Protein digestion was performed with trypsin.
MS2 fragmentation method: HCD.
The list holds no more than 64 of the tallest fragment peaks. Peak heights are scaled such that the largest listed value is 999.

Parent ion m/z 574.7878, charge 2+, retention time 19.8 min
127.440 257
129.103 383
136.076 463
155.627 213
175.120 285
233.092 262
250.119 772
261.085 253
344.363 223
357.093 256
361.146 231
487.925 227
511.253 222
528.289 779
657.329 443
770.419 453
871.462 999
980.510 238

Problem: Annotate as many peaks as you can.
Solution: {"y7": 871.462, "y4": 528.289, "a2": 250.119, "Y immonium": 136.076, "y6": 770.419, "y5": 657.329, "y1": 175.120, "b2-17": 261.085, "b3-18": 361.146, "y4-17": 511.253}

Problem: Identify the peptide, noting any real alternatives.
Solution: NYTIEPQQR 0.99

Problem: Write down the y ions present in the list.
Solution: y1, y4, y5, y6 and y7.